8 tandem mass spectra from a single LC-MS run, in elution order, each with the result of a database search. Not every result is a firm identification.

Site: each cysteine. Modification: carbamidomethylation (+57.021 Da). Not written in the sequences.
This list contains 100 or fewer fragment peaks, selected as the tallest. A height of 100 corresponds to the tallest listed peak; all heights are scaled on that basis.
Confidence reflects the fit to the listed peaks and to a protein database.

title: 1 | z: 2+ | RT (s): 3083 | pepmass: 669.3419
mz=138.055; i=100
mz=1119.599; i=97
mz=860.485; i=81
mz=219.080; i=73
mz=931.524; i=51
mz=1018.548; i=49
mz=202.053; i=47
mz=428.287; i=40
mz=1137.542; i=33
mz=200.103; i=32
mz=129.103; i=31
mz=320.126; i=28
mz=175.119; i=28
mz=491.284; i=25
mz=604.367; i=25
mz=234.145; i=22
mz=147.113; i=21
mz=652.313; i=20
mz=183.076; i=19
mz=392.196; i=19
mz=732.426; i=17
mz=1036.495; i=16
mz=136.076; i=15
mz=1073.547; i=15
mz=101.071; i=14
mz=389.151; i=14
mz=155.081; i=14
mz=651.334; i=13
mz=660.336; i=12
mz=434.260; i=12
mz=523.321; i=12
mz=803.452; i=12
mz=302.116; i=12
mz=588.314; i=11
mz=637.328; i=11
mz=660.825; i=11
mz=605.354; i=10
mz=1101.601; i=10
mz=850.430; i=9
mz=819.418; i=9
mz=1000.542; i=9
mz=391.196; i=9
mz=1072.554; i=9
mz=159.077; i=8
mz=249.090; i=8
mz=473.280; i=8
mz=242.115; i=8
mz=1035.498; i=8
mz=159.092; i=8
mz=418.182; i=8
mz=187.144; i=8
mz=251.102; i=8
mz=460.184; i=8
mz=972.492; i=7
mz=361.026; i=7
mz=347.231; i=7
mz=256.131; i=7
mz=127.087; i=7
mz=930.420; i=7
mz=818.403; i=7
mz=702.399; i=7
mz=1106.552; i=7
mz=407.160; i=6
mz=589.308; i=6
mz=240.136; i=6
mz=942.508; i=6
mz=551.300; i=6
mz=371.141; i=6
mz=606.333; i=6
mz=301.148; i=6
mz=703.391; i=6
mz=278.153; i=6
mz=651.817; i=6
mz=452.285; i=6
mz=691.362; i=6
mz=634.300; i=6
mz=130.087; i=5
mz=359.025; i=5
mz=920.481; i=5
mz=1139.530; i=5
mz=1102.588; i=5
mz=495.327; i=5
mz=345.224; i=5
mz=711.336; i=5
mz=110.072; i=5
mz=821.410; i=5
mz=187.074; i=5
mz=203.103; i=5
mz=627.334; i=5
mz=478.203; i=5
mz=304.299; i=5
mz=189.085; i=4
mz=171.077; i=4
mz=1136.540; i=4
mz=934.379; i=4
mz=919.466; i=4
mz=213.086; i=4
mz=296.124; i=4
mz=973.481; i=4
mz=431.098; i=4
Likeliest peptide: not identified
Measured neutral mass: 1336.669 Da

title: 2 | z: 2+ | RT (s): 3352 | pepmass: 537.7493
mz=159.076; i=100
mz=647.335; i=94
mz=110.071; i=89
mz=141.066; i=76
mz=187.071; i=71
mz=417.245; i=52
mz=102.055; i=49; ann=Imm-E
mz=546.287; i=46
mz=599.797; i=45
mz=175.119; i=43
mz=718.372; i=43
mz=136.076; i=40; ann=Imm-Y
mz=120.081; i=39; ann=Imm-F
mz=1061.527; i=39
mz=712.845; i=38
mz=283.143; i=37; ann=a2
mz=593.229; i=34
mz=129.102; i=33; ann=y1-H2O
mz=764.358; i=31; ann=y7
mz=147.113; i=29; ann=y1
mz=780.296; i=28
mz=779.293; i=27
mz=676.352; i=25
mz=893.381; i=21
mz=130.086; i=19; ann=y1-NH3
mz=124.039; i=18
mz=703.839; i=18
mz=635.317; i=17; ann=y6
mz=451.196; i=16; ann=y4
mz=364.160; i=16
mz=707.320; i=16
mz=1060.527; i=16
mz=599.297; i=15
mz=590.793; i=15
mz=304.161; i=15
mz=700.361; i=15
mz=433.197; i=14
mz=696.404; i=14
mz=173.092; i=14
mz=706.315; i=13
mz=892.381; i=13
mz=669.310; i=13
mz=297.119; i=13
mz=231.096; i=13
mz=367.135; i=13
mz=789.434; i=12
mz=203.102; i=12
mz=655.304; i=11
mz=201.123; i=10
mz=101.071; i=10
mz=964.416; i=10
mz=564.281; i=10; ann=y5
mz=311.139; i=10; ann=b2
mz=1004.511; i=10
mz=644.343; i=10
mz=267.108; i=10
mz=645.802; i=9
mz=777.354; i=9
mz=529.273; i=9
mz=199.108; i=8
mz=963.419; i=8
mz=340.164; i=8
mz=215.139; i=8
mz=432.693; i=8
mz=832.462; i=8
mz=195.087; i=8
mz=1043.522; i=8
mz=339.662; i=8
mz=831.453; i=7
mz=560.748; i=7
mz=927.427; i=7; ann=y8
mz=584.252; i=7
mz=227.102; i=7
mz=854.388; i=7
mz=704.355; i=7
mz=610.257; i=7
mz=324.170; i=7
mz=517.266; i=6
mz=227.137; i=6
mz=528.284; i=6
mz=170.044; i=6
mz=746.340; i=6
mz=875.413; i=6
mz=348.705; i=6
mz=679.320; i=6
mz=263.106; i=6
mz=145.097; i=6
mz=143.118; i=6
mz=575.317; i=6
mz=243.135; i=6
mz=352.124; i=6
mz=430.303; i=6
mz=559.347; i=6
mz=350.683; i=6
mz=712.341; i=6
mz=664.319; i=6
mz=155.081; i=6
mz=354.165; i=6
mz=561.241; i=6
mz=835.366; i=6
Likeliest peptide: FYEAIGCSK
Confidence in the match: probable, 90%
Could also be: none close
Calculated mass: 1073.4852 Da | Precursor mass error: -1.1 ppm | Bond coverage: 6 of 8 | Measured neutral mass: 1073.484 Da | Residues whose order the peaks leave open: G6-S8
Likely co-fragmented peptide: GEPEHGGDIATELER (3+), giving y1 at 175.119 | b2 at 187.071 | y2 at 304.161 | y3 at 417.245 | y4 at 546.287 | y5 at 647.335 | y6 at 718.372 | b8 at 779.293 | y7 at 831.453 | b9 at 892.381 | b10 at 963.419 | y10 at 1060.527

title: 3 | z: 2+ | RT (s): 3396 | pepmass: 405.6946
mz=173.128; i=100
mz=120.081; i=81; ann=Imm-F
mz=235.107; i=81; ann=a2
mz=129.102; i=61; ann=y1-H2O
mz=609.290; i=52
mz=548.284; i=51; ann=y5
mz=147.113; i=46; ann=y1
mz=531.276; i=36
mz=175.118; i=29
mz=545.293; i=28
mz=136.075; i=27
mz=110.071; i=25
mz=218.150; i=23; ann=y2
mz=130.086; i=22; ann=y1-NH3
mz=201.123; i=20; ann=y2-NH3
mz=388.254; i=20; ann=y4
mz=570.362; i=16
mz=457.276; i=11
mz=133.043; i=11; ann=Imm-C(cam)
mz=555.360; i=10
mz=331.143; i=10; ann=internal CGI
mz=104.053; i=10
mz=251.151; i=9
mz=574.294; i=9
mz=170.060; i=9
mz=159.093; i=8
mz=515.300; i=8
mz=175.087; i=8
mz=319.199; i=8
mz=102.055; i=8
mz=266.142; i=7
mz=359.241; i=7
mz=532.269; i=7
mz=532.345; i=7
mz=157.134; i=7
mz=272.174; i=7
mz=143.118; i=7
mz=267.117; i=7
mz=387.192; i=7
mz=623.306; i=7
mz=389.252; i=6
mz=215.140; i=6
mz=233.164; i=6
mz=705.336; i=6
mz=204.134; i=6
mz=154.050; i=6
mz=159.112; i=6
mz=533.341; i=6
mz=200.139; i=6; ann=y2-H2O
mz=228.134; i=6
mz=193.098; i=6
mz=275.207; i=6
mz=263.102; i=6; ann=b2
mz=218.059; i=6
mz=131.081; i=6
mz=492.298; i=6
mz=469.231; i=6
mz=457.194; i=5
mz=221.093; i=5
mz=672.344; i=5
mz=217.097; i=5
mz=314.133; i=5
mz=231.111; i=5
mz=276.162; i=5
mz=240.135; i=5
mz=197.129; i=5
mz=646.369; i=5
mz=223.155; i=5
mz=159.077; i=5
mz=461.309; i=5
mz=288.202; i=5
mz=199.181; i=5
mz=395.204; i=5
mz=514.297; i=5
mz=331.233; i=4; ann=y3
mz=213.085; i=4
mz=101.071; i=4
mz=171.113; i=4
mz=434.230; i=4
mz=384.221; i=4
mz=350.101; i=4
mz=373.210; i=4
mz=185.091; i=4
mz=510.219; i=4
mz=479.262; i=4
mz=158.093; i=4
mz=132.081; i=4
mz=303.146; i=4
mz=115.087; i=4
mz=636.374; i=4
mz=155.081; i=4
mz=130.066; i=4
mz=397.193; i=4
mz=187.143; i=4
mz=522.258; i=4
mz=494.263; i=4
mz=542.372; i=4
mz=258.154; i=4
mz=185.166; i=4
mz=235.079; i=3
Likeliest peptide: DFCGIAK
Confidence in the match: probable, 85%
Could also be: none close
Calculated mass: 809.3742 Da | Precursor mass error: +0.6 ppm | Bond coverage: 5 of 6 | Measured neutral mass: 809.375 Da | Residues whose order the peaks leave open: D1-F2

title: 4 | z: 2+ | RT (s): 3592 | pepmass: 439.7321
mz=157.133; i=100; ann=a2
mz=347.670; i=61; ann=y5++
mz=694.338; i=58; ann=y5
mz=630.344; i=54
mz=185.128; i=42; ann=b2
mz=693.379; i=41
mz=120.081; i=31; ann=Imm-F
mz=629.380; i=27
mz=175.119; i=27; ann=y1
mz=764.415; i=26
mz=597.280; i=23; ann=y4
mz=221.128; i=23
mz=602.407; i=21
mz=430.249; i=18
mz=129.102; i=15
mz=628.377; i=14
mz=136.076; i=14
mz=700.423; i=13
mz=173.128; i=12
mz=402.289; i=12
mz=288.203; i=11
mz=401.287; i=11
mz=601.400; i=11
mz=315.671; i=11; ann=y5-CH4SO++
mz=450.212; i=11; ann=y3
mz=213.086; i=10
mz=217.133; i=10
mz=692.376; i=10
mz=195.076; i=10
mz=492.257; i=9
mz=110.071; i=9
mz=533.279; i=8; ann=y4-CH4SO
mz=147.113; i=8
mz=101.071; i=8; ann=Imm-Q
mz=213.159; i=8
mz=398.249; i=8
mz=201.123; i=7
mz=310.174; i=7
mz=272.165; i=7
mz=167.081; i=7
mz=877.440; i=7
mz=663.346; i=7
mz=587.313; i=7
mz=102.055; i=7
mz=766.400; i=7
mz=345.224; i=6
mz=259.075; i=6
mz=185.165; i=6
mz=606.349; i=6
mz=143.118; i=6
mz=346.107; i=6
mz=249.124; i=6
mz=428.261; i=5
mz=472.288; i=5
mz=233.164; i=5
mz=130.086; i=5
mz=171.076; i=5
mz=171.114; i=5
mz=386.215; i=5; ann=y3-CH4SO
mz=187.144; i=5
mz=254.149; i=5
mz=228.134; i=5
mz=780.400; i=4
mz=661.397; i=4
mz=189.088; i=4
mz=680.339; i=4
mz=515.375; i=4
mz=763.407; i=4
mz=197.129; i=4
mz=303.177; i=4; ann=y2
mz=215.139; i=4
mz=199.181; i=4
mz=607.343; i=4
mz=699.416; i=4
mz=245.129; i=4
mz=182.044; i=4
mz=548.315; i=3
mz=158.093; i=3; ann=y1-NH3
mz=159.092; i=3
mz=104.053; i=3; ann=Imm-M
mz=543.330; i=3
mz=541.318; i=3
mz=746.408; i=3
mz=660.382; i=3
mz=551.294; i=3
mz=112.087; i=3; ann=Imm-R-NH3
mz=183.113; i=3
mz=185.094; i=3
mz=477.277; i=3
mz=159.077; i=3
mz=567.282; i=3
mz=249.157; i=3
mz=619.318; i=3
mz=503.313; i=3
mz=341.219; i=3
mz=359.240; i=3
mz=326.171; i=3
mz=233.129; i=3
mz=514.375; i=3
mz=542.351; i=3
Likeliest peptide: ALPFM[Oxidation]QR
Confidence in the match: favoured, 80%
Could also be: none close
Measured neutral mass: 877.450 Da
Likely co-fragmented peptide: LASLM[Oxidation]GIR (2+), giving y2 at 288.203 | y3 at 345.224 | y4 at 492.257 | y6 at 692.376 | y7 at 763.407

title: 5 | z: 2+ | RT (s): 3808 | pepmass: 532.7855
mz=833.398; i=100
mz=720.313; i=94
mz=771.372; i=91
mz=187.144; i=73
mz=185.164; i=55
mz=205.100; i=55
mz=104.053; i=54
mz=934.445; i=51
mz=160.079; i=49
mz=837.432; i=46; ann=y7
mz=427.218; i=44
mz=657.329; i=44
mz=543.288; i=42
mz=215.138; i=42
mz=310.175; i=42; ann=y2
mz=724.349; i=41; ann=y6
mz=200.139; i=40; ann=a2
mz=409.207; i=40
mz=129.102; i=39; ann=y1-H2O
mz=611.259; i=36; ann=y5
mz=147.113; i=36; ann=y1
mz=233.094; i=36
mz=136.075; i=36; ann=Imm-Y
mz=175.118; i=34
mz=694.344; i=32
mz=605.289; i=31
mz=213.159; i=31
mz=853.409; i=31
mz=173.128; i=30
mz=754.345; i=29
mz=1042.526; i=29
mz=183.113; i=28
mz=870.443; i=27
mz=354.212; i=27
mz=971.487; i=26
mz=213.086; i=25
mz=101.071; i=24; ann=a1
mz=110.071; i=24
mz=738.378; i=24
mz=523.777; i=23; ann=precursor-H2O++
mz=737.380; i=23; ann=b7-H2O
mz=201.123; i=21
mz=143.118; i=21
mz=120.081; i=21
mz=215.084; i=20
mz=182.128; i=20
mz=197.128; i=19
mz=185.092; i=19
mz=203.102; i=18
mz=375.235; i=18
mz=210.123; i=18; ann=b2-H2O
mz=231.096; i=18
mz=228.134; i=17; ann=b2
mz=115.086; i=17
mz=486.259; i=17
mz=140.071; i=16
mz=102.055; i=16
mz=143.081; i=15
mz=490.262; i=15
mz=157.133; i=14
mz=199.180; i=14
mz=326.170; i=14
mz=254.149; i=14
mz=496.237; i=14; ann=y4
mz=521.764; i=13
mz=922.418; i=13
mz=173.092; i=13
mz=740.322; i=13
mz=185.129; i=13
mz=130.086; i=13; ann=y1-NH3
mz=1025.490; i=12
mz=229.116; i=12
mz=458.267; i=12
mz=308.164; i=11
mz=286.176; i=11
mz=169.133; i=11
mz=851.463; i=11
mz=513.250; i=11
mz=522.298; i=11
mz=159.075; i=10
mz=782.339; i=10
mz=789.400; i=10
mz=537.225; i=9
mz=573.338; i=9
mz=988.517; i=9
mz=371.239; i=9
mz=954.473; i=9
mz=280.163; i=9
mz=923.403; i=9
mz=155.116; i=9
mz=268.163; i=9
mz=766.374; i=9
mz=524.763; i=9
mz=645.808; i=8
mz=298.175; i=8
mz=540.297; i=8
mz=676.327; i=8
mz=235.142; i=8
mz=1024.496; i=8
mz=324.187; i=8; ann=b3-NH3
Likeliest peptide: QVIIDADYK
Confidence in the match: probable, 95%
Could also be: none close
Calculated mass: 1063.5550 Da | Precursor mass error: +1.4 ppm | Bond coverage: 6 of 8 | Measured neutral mass: 1063.556 Da | Residues whose order the peaks leave open: Q1-V2, A6-D7
Likely co-fragmented peptide: MTIDDDLSR (2+), giving y1 at 175.118 | b2 at 233.094 | y3 at 375.235 | y4 at 490.262 | y5 at 605.289 | y6 at 720.313 | y7 at 833.398 | y8 at 934.445

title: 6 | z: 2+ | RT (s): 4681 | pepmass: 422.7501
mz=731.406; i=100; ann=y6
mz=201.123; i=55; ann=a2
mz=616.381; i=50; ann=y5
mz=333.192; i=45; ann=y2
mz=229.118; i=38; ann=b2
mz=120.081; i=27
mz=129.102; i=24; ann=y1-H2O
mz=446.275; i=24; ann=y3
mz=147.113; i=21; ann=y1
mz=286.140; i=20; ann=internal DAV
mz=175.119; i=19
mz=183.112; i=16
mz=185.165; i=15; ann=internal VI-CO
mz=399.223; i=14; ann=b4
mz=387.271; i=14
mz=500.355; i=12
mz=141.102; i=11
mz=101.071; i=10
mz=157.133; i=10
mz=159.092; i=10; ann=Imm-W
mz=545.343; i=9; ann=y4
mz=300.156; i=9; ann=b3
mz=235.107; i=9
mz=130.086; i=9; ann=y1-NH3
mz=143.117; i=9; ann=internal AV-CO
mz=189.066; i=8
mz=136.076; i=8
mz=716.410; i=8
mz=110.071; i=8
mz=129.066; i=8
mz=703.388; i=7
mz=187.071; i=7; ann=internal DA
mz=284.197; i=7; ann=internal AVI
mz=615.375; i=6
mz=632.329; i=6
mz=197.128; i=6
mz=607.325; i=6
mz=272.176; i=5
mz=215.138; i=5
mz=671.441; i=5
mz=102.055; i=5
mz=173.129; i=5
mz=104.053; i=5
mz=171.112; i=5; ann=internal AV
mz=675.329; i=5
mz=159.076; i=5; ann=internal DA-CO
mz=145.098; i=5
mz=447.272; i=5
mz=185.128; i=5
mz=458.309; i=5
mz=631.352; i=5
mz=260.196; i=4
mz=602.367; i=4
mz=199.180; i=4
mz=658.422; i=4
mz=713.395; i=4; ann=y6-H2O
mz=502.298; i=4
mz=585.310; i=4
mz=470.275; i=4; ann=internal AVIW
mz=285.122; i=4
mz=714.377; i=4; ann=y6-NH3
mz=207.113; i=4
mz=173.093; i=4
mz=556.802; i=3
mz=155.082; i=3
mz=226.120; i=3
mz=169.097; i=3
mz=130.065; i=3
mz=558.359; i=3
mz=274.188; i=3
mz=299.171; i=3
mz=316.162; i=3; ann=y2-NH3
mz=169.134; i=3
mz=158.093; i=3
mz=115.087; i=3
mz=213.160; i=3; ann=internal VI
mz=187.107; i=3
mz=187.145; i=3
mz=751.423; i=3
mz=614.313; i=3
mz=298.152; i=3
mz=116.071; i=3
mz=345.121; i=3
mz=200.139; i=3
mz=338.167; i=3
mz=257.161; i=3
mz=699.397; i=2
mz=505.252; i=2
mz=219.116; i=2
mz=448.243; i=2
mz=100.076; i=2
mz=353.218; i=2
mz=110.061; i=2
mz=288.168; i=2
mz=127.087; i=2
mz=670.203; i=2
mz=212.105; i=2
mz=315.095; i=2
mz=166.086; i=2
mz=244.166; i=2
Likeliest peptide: IDAVIWK
Confidence in the match: probable, 95%
Could also be: none close
Calculated mass: 843.4854 Da | Precursor mass error: +0.2 ppm | Bond coverage: 6 of 6 | Measured neutral mass: 843.486 Da | Residues whose order the peaks leave open: none

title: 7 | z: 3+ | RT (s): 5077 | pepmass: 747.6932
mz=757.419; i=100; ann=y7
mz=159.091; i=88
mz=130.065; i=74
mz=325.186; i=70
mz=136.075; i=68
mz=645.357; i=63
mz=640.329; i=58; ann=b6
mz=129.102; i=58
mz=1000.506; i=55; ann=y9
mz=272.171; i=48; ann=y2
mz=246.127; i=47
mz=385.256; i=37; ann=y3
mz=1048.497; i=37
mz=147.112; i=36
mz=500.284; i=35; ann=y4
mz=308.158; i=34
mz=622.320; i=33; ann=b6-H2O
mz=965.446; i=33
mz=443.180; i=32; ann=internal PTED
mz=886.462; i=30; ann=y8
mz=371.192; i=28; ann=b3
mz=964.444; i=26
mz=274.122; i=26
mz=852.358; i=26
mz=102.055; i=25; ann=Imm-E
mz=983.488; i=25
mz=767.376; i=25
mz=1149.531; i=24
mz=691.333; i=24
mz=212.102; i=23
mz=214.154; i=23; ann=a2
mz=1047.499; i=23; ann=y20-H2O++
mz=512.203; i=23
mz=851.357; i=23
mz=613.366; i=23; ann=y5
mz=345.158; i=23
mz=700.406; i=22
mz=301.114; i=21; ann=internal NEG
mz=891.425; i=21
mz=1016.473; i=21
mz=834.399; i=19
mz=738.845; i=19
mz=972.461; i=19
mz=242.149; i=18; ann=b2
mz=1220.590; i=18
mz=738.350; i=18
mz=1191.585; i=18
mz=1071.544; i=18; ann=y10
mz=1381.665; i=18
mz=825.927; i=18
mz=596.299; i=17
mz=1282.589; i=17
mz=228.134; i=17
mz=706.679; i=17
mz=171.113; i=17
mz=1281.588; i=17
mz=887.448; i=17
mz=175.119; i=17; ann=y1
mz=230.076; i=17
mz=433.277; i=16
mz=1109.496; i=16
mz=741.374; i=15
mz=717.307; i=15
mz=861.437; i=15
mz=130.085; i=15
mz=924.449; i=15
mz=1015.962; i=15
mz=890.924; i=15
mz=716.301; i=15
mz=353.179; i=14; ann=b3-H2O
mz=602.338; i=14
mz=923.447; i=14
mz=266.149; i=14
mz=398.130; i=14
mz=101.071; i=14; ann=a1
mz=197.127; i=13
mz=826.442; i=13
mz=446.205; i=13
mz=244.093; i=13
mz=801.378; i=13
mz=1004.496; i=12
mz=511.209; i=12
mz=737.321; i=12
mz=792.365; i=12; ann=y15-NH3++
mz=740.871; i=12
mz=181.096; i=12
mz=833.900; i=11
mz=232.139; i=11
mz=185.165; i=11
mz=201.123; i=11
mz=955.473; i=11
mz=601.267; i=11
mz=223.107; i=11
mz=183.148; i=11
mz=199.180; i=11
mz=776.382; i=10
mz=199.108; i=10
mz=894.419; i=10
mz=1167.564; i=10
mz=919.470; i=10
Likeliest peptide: QIEPTAPTEDSANEGSIDLPR with an M+1 precursor
Confidence in the match: probable, 90%
Could also be: none close
Calculated mass: 2239.0604 Da | Bond coverage: 12 of 20 | Measured neutral mass: 2240.058 Da (M+1 peak) | Residues whose order the peaks leave open: Q1-I2, P4-A6, P7-S11, G15-S16
Likely co-fragmented peptide: NPIPPTM[Oxidation]WSYNDAVVDDKYDPDASKK (4+), giving y1 at 147.112 | b2 at 212.102 | b3 at 325.186 | y4 at 433.277 | y6 at 645.357 | b7 at 767.376 | y8 at 923.447 | y11 at 1281.588

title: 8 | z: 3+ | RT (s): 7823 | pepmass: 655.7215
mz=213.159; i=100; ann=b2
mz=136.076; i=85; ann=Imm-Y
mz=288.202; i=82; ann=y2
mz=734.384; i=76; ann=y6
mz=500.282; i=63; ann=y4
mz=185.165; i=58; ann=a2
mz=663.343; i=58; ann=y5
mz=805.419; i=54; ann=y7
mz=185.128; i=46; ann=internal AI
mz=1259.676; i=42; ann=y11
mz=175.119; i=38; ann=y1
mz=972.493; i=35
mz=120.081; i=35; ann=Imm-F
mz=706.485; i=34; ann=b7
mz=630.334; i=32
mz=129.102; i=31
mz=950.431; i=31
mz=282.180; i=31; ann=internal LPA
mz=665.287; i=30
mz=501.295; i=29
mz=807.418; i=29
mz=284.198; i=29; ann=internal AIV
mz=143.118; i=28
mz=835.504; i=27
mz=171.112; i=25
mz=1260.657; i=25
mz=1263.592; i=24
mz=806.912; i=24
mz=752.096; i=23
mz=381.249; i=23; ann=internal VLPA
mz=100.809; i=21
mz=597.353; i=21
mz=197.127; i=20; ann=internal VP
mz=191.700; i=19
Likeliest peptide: LVLPAIVPPFLAAYPDIR
Confidence in the match: probable, 90%
Could also be: none close
Calculated mass: 1964.1499 Da | Precursor mass error: -3.7 ppm | Bond coverage: 8 of 17 | Measured neutral mass: 1964.143 Da | Residues whose order the peaks leave open: L1-V2, L3-V7, P8-L11, P15-D16

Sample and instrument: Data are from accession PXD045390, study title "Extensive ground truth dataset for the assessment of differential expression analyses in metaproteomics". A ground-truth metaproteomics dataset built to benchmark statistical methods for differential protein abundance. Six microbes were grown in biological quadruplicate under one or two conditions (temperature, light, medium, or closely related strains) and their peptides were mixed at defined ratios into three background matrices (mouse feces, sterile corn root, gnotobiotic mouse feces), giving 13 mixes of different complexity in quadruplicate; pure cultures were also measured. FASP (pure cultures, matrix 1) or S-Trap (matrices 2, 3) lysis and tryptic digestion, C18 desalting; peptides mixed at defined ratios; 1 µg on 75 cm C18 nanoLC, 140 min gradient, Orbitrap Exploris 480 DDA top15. The digestion used trypsin. Setup: Orbitrap Exploris 480, HCD.